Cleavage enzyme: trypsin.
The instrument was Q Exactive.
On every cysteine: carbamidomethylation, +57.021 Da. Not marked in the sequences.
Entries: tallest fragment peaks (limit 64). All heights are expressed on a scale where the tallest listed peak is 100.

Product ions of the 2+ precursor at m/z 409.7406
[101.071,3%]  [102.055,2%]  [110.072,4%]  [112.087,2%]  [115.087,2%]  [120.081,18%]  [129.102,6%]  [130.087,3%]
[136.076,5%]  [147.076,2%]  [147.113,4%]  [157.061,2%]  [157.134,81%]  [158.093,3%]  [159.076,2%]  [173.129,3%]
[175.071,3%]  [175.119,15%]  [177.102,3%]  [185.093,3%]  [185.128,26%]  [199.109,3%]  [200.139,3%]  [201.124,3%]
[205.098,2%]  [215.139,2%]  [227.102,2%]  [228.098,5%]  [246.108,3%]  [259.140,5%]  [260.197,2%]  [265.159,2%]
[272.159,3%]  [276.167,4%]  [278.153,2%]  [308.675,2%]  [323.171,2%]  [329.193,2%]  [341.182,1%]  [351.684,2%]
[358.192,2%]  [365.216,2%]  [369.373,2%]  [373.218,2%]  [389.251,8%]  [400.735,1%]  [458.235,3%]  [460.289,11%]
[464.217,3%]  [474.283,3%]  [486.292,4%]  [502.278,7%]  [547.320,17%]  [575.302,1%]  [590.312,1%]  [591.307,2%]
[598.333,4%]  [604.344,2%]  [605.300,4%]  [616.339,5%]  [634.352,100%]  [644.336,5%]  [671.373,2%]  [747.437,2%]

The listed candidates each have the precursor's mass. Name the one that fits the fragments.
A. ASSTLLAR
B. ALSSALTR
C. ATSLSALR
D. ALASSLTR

B

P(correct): 99%
Annotation: y1 (175.119) | y2 (276.167) | y3 (389.251) | y4 (460.289) | y5 (547.320) | y6 (634.352) | y7 (747.437) | b2 (185.128) | b3 (272.159) | y1-NH3 (158.093) | y2-NH3 (259.140) | y5-H2O²⁺ (265.159) | y6-H2O (616.339) | y6-H2O²⁺ (308.675) | y7-H2O²⁺ (365.216) | b4-H2O (341.182) | a2 (157.134) | precursor-H2O²⁺ (400.735) | internal SS-CO (147.076) | internal SS-H2O (157.061) | internal SA (159.076) | internal LS-CO (173.129) | internal SS (175.071) | internal LS (201.124) | internal LT (215.139) | internal SSA-H2O (228.098) | internal SSA (246.108) | immonium R-NH3 (112.087)